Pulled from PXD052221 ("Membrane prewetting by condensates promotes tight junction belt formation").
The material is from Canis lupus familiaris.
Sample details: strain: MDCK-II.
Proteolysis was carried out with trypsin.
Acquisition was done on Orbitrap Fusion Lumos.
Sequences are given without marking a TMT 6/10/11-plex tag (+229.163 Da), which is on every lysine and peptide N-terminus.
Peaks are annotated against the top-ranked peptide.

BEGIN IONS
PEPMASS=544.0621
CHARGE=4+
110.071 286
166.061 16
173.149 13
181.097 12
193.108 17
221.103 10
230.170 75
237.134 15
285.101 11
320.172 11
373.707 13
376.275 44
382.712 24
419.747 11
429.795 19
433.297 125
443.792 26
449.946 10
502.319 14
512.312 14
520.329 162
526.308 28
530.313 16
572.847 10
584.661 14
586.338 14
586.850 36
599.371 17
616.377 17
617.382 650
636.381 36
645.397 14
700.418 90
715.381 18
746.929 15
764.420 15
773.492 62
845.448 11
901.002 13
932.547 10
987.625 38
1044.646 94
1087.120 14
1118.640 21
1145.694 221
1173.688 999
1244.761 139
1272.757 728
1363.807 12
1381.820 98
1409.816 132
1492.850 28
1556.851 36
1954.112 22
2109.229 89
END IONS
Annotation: 376.28 [y1]; 433.30 [y2]; 520.33 [y3]; 617.38 [y4]; 764.42 [y5]; 382.71 [y5 2+]; 773.49 [b3]; 443.79 [b4 2+]; 987.63 [b5]; 1044.65 [b6]; 1173.69 [b7]; 1272.76 [b8]; 1409.82 [b9]; 1556.85 [b10]; 502.32 [y3-H2O]; 599.37 [y4-H2O]; 700.42 [y5-CH4SO]; 373.71 [y5-H2O 2+]; 1492.85 [b10-CH4SO]; 1145.69 [a7]; 1244.76 [a8]; 1381.82 [a9]; 1087.12 [precursor 2+]; 237.13 [internal VH]; 285.10 [internal HM(+15.99)]; 110.07 [H immonium]; 230.17 [intact tag]
Peptide call: KGEITGEVHM(+15.99)PSGK (confidence 99%)
PTMs: oxidation on M10 | Chemical formula: C86[13C]12H164N21[15N]3O28S | Theoretical neutral mass: 2172.2181 Da | Explained intensity: 89% | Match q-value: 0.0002 | From protein: Filamin B (FLNB, A0A8C0PEU4) | Position in protein: 1788-1801 | Organism: Canis lupus | Measured neutral mass: 2172.219 Da